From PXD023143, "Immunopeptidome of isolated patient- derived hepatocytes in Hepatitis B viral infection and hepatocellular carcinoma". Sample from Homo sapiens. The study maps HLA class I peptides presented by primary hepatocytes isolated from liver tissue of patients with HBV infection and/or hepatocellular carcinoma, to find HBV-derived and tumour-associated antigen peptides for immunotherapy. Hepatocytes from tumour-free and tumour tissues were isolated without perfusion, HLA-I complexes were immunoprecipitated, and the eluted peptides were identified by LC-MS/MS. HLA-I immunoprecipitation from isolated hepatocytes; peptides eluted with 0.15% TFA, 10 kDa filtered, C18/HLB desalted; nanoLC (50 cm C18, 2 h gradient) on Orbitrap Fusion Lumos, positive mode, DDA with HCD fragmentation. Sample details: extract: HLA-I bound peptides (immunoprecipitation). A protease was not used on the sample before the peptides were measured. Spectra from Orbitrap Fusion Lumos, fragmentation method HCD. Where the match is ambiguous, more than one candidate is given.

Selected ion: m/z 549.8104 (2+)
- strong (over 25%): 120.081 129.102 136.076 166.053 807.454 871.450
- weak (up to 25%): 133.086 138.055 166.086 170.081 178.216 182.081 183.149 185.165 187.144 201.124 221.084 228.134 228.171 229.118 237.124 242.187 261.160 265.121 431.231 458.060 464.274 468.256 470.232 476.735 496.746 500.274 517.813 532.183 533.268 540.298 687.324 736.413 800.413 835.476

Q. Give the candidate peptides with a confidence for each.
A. VKALM[Oxidation]RFAF
Confidence: 0.99

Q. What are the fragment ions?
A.
871.450	y7
807.454	y7-CH4SO
120.081	immonium F
166.086	y1
500.274	y8^2+
228.171	b2
800.413	y6
540.298	y4
517.813	precursor-CH4SO^2+
237.124	y2
687.324	y5
736.413	y6-CH4SO